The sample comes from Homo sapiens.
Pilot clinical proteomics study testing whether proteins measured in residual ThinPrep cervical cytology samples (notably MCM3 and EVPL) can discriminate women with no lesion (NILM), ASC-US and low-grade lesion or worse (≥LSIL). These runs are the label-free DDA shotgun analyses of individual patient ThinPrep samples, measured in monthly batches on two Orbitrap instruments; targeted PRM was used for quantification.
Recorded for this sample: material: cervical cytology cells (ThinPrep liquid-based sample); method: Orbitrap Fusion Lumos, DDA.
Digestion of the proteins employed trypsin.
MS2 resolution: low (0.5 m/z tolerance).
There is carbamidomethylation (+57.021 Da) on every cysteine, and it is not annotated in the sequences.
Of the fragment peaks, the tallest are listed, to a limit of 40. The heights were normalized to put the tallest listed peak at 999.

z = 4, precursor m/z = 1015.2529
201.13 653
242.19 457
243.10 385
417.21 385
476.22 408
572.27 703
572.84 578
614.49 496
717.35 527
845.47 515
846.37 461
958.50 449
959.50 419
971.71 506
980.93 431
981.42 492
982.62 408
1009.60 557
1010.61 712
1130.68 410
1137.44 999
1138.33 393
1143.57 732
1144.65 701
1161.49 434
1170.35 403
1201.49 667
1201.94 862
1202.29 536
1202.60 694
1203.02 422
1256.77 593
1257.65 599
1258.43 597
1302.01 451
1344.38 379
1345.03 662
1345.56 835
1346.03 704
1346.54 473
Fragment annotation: 1137.44 y18++, 1201.94 y19++ +E, 1302.01 y21++ +SI, 1345.56 y22++ +S, 476.22 b4+, 717.35 b6+ +LQ, 845.47 b7+ +Q, 958.50 b8+ +I, 1143.57 b10+ +QG, 1256.77 b11+ +L
Sequence: YALQLQQIQGLISSIEAQLSELRSEM[Oxidation]ECQNQE[Methyl]YK (less likely) / YALQLQQIQGLISSIEAQLSELRSEM[Oxidation]E[Methyl]CQNQEYK (less likely) / YALQLQQIQGLISSIEAQLSE[Methyl]LRSEM[Oxidation]ECQNQEYK (less likely) / YALQLQQIQGLISSIEAQLSELRSE[Methyl]M[Oxidation]ECQNQEYK (less likely)